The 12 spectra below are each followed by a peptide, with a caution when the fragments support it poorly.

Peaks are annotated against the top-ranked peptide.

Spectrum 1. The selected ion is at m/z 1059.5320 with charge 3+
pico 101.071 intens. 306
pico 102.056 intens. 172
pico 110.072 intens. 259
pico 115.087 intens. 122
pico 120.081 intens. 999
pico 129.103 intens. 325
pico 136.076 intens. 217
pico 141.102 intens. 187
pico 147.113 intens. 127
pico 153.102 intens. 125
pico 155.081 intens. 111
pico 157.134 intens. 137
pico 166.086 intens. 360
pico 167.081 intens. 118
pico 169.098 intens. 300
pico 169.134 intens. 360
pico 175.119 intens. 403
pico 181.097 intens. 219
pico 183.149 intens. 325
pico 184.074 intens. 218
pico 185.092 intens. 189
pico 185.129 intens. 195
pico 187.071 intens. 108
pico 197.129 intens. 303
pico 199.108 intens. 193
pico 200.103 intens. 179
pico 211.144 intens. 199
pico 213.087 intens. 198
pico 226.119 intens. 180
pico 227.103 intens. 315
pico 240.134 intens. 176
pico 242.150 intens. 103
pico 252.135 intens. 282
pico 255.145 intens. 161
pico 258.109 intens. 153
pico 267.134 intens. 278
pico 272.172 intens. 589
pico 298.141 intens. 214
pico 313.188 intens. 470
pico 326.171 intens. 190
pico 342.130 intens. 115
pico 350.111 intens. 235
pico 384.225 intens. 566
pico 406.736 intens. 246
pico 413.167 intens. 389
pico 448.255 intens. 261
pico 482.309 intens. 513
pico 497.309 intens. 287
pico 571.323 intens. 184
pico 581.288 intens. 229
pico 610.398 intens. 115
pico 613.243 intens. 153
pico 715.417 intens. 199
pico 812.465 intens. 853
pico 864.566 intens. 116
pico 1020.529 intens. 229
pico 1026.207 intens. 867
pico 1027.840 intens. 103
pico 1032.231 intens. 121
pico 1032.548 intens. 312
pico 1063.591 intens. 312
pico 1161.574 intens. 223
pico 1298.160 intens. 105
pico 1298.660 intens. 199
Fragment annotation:
m/z 175.12: y1
m/z 272.17: y2
m/z 482.31: y4
m/z 1032.55: b9
m/z 255.15: y2-NH3
m/z 1298.16: b25-H3PO4^2+
m/z 1026.21: precursor-H3PO4^3+
m/z 240.13: int(PAA)
m/z 101.07: Q immonium
m/z 102.06: E immonium
m/z 136.08: Y immonium
m/z 1298.66: b25-H3PO4^2+ isotope
What it could be:
* RYPSVSTIQESMTSPINPAAARPAS(ph)PLPR selected as M+2, 0.50
* RYPSVSTIQESMTS(ph)PINPAAARPASPLPR selected as M+2, 0.05
Too few site-determining ions to place the modification firmly.

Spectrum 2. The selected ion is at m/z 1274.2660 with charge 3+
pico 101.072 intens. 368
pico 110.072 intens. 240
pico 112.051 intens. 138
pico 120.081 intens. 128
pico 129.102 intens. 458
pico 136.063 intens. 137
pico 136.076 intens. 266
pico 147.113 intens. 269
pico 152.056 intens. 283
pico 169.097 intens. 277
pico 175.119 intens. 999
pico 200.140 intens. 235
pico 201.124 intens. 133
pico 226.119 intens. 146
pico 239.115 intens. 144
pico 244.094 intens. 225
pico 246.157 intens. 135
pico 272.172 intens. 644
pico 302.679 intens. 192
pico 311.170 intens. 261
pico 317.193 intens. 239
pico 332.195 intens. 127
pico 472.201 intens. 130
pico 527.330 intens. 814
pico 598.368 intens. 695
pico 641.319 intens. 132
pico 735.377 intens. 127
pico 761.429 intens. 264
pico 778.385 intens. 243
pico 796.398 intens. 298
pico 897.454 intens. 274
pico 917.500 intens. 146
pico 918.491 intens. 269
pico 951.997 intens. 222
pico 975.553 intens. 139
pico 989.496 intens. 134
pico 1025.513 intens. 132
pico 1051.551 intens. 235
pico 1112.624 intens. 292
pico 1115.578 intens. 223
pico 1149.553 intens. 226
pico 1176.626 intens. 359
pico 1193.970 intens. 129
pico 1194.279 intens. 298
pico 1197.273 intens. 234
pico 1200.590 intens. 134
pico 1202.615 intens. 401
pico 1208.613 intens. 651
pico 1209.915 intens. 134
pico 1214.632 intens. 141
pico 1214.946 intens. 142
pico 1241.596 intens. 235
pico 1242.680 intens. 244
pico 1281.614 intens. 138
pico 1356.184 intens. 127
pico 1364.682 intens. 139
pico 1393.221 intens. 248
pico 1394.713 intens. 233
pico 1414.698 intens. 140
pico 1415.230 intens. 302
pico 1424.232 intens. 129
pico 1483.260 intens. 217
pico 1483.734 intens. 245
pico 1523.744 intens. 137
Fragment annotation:
m/z 175.12: y1
m/z 246.16: y2
m/z 317.19: y3
m/z 527.33: y5
m/z 598.37: y6
m/z 761.43: y7
m/z 975.55: y9
m/z 201.12: b2
m/z 796.40: b7
m/z 897.45: b8
m/z 1025.51: b9
m/z 1281.61: b11
m/z 641.32: b11^2+
m/z 1394.71: b12
m/z 1242.68: y12-H3PO4
m/z 311.17: b3-H2O
m/z 778.39: b7-H2O
m/z 101.07: Q immonium
m/z 110.07: H immonium
m/z 136.08: Y immonium
What it could be:
* LSQQTTHTQQQIQAQGQSYS(ph)RPTS(ph)TLYAPIAAR selected as M+1, 0.25
* LSQQTTHTQQQIQAQGQS(ph)YSRPTS(ph)TLYAPIAAR selected as M+1, 0.20
* LSQQTTHTQQQIQAQGQSY(ph)SRPTS(ph)TLYAPIAAR selected as M+1, 0.10
* LSQQTTHTQQQIQAQGQSYS(ph)RPT(ph)STLYAPIAAR selected as M+1, 0.05
Too few site-determining ions to place the modification firmly.

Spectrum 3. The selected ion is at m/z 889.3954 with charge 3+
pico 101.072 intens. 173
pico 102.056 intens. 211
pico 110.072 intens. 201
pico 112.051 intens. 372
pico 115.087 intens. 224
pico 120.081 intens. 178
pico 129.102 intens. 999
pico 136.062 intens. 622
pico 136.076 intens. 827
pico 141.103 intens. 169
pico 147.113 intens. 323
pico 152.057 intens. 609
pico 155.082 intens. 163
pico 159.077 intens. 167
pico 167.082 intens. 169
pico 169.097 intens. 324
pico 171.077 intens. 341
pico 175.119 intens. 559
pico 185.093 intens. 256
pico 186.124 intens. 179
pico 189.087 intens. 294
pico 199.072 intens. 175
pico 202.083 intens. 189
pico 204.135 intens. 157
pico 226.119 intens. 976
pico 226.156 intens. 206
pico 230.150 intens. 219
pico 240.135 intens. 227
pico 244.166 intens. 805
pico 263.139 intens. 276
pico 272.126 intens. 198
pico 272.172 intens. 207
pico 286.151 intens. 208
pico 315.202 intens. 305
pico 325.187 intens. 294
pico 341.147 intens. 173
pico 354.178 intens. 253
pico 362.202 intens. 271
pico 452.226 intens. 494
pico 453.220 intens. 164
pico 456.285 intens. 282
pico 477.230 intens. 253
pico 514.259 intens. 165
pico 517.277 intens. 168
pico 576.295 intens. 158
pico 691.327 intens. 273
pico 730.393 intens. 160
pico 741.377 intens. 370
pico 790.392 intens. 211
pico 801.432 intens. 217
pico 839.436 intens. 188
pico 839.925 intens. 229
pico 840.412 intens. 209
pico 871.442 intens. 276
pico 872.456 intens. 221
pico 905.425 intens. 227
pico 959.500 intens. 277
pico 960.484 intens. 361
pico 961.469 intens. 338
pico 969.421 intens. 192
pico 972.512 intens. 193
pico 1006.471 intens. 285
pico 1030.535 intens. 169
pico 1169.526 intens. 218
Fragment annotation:
m/z 147.11: y1
m/z 204.14: y2
m/z 362.20: y4
m/z 477.23: y5
m/z 576.30: y6
m/z 691.33: y7
m/z 790.39: y8
m/z 905.43: y9
m/z 453.22: y9^2+
m/z 1006.47: y10
m/z 1169.53: y11
m/z 230.15: b2
m/z 129.10: y1-H2O
m/z 186.12: y2-H2O
m/z 102.06: E immonium
m/z 136.08: Y immonium
What it could be:
* TKS(ph)PAAAGESGSESGVYTDVDVDSAGK selected as M+1, 0.75

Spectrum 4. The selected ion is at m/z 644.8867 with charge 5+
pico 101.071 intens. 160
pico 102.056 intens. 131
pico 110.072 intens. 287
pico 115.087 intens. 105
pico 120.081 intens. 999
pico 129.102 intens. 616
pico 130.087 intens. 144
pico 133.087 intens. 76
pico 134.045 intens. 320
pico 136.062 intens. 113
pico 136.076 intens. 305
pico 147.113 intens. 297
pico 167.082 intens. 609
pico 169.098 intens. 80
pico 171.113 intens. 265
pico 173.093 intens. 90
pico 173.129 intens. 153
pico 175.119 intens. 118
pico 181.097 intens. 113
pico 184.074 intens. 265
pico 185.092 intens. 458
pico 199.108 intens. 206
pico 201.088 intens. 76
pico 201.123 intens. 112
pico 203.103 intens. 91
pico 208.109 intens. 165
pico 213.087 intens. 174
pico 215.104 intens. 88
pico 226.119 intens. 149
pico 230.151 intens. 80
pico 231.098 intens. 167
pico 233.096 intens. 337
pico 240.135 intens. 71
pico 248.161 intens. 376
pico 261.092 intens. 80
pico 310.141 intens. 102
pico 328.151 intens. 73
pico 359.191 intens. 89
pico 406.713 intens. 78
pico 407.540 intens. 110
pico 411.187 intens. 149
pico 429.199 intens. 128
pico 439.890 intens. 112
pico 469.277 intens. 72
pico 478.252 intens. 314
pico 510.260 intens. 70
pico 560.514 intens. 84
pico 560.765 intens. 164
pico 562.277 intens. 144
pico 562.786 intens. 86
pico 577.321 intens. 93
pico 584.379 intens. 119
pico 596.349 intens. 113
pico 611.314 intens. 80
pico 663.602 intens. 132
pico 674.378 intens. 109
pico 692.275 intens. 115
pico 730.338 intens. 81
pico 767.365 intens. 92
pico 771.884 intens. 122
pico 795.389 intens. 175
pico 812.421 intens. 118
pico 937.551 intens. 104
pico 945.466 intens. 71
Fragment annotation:
m/z 147.11: y1
m/z 248.16: y2
m/z 478.25: y4
m/z 577.32: y5
m/z 674.38: y6
m/z 261.09: b2
m/z 129.10: y1-H2O
m/z 130.09: y1-NH3
m/z 230.15: y2-H2O
m/z 359.19: y3-H2O
m/z 102.06: a1
m/z 233.10: a2
m/z 310.14: int(PTE-H2O)
m/z 328.15: int(PTE)
m/z 429.20: int(PTET)
m/z 101.07: Q immonium
m/z 110.07: H immonium
What it could be:
* EMPTETVQEVTHEHEKEDAASS(ph)PVTETK selected as M+1, 0.20
* EMPTETVQEVTHEHEKEDAAS(ph)SPVTETK selected as M+1, 0.15
* EMPTET(ph)VQEVTHEHEKEDAASSPVTETK selected as M+1, 0.10
* EMPT(ph)ETVQEVTHEHEKEDAASSPVTETK selected as M+1, 0.10
Too few site-determining ions to place the modification firmly.

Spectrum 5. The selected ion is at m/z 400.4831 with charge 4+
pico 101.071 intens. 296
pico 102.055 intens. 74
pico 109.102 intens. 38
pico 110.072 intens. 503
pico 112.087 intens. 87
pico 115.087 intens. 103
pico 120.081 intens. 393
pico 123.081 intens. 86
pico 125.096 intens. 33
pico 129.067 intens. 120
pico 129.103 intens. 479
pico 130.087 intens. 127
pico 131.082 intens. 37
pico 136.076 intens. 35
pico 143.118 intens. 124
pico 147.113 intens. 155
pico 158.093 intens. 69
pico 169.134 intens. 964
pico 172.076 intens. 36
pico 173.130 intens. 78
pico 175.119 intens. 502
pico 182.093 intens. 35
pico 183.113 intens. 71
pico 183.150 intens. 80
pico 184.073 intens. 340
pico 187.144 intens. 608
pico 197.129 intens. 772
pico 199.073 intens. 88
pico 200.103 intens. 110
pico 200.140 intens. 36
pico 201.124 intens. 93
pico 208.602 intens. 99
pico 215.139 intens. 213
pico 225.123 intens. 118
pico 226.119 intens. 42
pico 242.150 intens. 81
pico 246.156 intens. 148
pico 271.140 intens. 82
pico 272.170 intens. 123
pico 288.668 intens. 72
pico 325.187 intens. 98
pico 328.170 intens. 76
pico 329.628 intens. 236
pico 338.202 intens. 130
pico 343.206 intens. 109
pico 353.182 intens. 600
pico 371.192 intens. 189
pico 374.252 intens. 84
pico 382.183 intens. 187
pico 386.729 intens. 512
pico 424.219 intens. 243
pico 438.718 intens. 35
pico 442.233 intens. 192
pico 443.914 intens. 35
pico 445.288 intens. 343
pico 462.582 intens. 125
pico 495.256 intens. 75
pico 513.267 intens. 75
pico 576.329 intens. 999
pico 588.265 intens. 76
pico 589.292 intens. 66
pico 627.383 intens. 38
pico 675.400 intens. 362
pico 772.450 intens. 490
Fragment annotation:
m/z 175.12: y1
m/z 246.16: y2
m/z 374.25: y3
m/z 445.29: y4
m/z 576.33: y5
m/z 288.67: y5^2+
m/z 675.40: y6
m/z 338.20: y6^2+
m/z 772.45: y7
m/z 386.73: y7^2+
m/z 371.19: b3
m/z 442.23: b4
m/z 513.27: b5
m/z 158.09: y1-NH3
m/z 225.12: b2-H2O
m/z 353.18: b3-H2O
m/z 424.22: b4-H2O
m/z 495.26: b5-H2O
m/z 102.06: a1
m/z 215.14: a2
m/z 169.13: int(PV-CO)
m/z 173.13: int(VT-CO)
m/z 183.11: int(VT-H2O)
m/z 197.13: int(PV)
m/z 200.10: int(QA)
m/z 200.14: int(AK)
m/z 201.12: int(VT)
m/z 242.15: int(IQ)
m/z 271.14: int(QAA)
m/z 328.17: int(PVM)
m/z 101.07: Q immonium
m/z 112.09: R-NH3 immonium
What it could be:
* EIQAAVTIPVMAKAR selected as M+1, 0.99
Modifications: none
Calculated monoisotopic mass: 1596.9021 Da
Residues whose order the peaks leave open: E1-Q3, V6-I8

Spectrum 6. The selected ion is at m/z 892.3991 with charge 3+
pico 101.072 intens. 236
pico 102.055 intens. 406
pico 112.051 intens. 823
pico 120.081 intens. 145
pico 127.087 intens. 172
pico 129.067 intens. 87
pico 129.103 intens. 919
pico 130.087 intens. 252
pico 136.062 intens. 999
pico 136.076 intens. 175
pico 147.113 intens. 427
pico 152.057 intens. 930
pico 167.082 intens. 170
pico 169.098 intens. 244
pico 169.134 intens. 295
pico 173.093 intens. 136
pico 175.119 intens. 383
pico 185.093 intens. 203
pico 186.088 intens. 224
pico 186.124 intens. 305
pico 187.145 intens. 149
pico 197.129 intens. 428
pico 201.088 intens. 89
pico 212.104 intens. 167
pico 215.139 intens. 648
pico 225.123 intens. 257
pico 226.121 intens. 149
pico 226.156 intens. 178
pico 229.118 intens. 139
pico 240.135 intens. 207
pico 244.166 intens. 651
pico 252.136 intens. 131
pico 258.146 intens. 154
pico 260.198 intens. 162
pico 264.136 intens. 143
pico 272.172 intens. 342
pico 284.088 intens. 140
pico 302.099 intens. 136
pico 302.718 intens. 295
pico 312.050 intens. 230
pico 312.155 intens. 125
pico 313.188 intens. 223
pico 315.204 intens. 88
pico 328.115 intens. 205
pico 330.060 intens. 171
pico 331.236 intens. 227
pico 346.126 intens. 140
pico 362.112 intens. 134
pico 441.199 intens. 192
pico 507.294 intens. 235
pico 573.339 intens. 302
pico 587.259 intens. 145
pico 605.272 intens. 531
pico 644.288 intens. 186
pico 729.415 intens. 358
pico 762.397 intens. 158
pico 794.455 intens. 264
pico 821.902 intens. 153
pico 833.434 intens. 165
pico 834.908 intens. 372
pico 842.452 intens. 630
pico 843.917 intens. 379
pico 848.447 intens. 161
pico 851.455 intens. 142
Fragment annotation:
m/z 147.11: y1
m/z 244.17: y2
m/z 315.20: y3
m/z 762.40: y8
m/z 833.43: y9
m/z 229.12: b2
m/z 129.10: y1-H2O
m/z 130.09: y1-NH3
m/z 226.16: y2-H2O
m/z 441.20: b4-H2O
m/z 102.06: E immonium
What it could be:
* IDETITSPSPSGTAET(ph)SSATSTSAAPK selected as M+1, 0.15
* IDETITSPSPSGTAETS(ph)SATSTSAAPK selected as M+1, 0.10
* IDETITS(ph)PSPSGTAETSSATSTSAAPK selected as M+1, 0.10
* IDETITSPS(ph)PSGTAETSSATSTSAAPK selected as M+1, 0.05
Too few site-determining ions to place the modification firmly.

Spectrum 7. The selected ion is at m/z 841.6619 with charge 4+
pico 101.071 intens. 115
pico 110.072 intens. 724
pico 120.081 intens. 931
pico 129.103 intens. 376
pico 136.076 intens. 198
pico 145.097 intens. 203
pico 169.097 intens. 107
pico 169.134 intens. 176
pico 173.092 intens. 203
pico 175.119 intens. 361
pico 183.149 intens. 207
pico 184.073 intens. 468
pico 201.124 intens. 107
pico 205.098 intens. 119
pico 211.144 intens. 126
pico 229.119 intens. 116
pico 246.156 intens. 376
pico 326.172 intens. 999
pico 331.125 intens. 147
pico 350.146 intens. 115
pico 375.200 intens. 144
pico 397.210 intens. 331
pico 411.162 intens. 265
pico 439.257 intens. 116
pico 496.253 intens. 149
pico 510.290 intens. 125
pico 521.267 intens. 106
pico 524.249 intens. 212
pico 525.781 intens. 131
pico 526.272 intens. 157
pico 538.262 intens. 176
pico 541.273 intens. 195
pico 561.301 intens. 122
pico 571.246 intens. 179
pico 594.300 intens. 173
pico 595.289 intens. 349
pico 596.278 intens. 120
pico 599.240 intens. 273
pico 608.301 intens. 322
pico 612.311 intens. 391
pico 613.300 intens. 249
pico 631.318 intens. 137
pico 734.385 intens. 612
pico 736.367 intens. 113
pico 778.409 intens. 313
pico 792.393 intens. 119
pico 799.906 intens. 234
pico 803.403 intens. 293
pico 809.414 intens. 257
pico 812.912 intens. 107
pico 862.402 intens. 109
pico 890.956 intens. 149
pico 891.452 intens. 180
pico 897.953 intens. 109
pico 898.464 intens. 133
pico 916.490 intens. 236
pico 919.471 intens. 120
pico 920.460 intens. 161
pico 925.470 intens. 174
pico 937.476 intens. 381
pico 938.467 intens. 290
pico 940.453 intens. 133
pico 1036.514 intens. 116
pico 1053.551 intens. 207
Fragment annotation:
m/z 175.12: y1
m/z 246.16: y2
m/z 375.20: y3
m/z 538.26: y4
m/z 734.39: y6
m/z 541.27: b5
m/z 612.31: b6
m/z 937.48: b9
m/z 803.40: y7-H3PO4
m/z 916.49: y8-H3PO4
m/z 1053.55: y9-H3PO4
m/z 812.91: y14-H3PO4^2+
m/z 890.96: y16-H3PO4^2+
m/z 1036.51: y19-H3PO4^2+
m/z 411.16: b4-NH3
m/z 524.25: b5-NH3
m/z 594.30: b6-H2O
m/z 595.29: b6-NH3
m/z 919.47: b9-H2O
m/z 101.07: a1
m/z 169.10: int(AP)
m/z 183.15: int(PL-CO)
m/z 201.12: int(LD-CO)
m/z 205.10: int(FG)
m/z 211.14: int(PL)
m/z 229.12: int(LD)
m/z 326.17: int(PLD)
m/z 331.13: int(SQD)
m/z 397.21: int(APLD)
m/z 439.26: int(PLDL)
m/z 510.29: int(PLDLA)
m/z 110.07: H immonium
m/z 120.08: F immonium
m/z 136.08: Y immonium
m/z 891.45: y16-H3PO4^2+ isotope
What it could be:
* QQNGIAPLDLAAGSFGVSQDLQHLS(ph)PVYEAR selected as M+2, 0.90
Modifications: phosphorylation on S25
Calculated monoisotopic mass: 3360.6140 Da
Residues whose order the peaks leave open: Q1-I5, P7-D9, L10-S25, P26-V27

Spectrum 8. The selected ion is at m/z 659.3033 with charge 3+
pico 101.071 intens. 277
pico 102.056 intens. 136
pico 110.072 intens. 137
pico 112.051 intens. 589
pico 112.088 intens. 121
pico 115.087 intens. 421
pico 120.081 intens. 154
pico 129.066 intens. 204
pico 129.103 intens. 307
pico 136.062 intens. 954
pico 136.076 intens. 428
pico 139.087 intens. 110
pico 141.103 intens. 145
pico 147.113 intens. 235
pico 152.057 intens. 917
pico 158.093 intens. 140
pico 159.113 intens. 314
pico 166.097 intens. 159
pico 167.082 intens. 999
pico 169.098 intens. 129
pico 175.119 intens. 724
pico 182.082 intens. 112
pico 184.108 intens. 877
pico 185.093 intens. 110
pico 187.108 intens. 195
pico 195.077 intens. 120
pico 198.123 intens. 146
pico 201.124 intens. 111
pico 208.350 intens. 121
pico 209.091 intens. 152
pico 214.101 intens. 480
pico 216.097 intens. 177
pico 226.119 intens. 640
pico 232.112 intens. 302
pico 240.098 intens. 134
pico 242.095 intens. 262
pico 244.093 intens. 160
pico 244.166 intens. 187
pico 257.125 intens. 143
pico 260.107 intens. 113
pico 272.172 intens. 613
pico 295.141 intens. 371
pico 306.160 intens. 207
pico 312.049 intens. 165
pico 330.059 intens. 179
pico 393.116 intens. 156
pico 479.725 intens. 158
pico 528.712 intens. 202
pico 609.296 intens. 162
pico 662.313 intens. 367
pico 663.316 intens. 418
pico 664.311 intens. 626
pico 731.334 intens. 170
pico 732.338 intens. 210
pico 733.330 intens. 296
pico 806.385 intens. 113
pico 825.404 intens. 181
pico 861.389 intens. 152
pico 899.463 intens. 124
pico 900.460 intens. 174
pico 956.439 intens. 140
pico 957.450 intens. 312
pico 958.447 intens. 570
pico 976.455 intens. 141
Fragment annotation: none made
What it could be: no peptide assigned

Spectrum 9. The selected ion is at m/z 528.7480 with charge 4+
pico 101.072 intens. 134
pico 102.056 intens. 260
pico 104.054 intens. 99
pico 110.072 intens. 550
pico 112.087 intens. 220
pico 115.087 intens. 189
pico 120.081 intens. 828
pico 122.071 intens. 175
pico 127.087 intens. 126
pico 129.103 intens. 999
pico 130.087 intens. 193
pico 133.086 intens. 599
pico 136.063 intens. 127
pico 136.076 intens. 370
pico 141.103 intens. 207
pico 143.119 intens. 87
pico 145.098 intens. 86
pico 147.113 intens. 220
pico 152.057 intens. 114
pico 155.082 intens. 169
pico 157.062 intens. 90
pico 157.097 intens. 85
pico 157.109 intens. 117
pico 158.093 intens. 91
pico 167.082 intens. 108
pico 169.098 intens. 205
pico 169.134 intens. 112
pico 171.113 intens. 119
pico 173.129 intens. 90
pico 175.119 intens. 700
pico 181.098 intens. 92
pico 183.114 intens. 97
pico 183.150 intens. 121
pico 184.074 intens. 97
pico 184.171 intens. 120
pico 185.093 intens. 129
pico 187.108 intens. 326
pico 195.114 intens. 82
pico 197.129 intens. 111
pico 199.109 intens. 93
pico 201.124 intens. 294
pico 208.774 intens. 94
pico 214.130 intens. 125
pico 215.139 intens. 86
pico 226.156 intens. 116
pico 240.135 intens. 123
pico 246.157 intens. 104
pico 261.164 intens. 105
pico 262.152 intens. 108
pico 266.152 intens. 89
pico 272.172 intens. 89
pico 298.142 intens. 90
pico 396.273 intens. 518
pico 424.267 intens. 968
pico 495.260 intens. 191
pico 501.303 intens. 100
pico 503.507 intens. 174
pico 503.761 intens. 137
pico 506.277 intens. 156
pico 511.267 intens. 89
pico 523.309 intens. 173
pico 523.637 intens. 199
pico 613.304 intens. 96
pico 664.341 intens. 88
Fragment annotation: none made
What it could be: unknown

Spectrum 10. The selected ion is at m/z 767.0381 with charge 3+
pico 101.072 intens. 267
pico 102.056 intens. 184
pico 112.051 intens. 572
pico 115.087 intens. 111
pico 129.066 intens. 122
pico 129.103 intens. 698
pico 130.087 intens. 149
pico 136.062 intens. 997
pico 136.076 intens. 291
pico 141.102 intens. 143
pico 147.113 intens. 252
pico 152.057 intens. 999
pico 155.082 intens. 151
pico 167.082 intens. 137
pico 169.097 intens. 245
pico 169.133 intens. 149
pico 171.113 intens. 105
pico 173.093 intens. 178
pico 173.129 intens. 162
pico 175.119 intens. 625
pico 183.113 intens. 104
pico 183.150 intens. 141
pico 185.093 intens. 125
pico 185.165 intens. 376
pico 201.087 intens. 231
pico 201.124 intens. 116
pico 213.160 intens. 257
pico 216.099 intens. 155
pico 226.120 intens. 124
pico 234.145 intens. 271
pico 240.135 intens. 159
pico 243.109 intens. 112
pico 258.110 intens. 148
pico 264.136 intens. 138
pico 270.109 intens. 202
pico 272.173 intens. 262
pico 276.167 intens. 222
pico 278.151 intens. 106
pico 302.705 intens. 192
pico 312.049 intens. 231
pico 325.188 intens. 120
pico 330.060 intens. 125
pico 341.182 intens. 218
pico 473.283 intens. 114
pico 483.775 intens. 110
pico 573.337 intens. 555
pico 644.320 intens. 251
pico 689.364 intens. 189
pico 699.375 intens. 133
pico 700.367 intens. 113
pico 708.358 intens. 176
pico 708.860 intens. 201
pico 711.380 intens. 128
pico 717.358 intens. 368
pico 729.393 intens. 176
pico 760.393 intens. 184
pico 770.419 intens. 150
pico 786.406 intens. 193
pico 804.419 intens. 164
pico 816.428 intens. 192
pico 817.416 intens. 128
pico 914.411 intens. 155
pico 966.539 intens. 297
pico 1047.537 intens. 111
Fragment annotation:
m/z 175.12: y1
m/z 276.17: y2
m/z 573.34: y5
m/z 914.41: y8
m/z 804.42: b8
m/z 729.39: y7-H3PO4
m/z 816.43: y8-H3PO4
m/z 240.14: b2-H2O
m/z 699.38: b7-H2O
m/z 786.41: b8-H2O
m/z 101.07: Q immonium
m/z 102.06: E immonium
What it could be:
* KEIGTTSSPLNQQSSS(ph)PSLTR selected as M+1, 0.75
* KEIGTTSSPLNQQSS(ph)SPSLTR selected as M+1, 0.15
Too few site-determining ions to place the modification firmly.

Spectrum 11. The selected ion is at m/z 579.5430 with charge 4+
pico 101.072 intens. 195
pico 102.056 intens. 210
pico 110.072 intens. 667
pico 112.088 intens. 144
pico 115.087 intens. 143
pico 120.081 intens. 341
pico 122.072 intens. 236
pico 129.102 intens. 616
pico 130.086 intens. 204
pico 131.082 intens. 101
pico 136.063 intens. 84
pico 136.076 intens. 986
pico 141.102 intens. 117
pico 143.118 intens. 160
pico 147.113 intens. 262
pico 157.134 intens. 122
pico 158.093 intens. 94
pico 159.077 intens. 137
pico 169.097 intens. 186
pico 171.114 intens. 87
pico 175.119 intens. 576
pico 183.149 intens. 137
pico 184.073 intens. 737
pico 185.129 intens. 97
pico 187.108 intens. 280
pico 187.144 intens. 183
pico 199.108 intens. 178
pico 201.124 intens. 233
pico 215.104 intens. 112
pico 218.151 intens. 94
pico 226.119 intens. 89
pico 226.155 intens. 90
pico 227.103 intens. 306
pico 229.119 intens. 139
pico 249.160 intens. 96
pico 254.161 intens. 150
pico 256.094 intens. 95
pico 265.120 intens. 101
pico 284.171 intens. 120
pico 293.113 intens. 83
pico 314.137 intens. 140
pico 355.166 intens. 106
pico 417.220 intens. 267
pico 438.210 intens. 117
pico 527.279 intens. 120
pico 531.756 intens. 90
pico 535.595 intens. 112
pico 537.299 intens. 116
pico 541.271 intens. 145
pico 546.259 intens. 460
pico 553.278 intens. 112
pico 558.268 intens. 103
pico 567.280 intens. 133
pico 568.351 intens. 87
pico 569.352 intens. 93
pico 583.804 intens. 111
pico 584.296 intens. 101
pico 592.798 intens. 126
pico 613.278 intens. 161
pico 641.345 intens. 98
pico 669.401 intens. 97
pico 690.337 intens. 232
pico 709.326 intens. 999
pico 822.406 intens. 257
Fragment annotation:
m/z 175.12: y1
m/z 417.22: y3
m/z 546.26: y4
m/z 709.33: y5
m/z 355.17: y5^2+
m/z 822.41: y6
m/z 690.34: b12^2+
m/z 158.09: y1-NH3
m/z 265.12: y4-NH3^2+
m/z 568.35: b5-H2O
m/z 669.40: b6-H3PO4
m/z 531.76: b9-H2O^2+
m/z 641.35: b12-H3PO4^2+
m/z 314.14: int(PES)
m/z 613.28: int(PESAID)
m/z 101.07: Q immonium
m/z 102.06: E immonium
m/z 112.09: R-NH3 immonium
m/z 136.08: Y immonium
m/z 569.35: b5-H2O isotope
What it could be:
* RKSLTT(ph)PESAIDILYENQR selected as M+1, 0.45
* RKSLTTPES(ph)AIDILYENQR selected as M+1, 0.15
* RKS(ph)LTTPESAIDILYENQR selected as M+1, 0.15
* RKSLT(ph)TPESAIDILYENQR selected as M+1, 0.15
Too few site-determining ions to place the modification firmly.

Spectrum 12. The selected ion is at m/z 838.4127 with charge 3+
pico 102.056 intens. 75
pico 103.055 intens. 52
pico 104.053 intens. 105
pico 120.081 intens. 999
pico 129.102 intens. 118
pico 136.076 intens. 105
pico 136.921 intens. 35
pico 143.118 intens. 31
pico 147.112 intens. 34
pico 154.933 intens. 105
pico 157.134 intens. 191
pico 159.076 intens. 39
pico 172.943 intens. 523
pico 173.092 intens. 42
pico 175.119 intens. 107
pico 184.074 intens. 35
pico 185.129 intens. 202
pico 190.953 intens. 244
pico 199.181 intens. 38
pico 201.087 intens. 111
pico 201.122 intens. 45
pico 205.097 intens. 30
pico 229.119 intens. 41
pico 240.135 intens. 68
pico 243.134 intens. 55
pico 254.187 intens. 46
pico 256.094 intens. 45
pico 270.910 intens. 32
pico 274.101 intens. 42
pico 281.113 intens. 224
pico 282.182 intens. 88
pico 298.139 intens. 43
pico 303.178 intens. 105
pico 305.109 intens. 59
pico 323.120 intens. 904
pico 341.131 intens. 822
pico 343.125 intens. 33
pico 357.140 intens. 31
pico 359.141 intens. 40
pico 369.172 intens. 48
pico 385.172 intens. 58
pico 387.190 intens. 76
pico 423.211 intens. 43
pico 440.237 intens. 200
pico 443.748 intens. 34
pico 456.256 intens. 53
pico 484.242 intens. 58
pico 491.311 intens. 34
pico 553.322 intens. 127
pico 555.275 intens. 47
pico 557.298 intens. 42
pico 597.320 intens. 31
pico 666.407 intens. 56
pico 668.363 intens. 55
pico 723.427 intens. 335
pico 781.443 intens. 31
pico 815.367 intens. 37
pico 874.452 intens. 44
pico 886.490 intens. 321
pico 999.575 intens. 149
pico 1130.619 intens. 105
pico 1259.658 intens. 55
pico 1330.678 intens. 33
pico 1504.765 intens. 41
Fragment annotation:
m/z 175.12: y1
m/z 303.18: y2
m/z 440.24: y3
m/z 553.32: y4
m/z 666.41: y5
m/z 723.43: y6
m/z 886.49: y7
m/z 443.75: y7^2+
m/z 999.58: y8
m/z 1130.62: y9
m/z 1259.66: y10
m/z 1504.77: y13
m/z 185.13: b2
m/z 387.19: b4
m/z 423.21: y3-NH3
m/z 557.30: y9-NH3^2+
m/z 668.36: b7-H3PO4
m/z 781.44: b8-H3PO4
m/z 157.13: a2
m/z 102.06: E immonium
m/z 104.05: M immonium
m/z 136.08: Y immonium
What it could be:
* IASDLS(ph)VIESSAEMLYGLIHQR selected as M+1, 0.90
Modifications: phosphorylation on S6
Calculated monoisotopic mass: 2511.2080 Da
Residues whose order the peaks leave open: I1-A2, S3-D4, L5-E9, S10-A12

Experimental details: The sample was taken from Neurospora crassa. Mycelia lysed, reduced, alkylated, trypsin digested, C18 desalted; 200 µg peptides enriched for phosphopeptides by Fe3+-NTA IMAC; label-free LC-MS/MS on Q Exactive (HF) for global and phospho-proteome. Digestion was done with trypsin.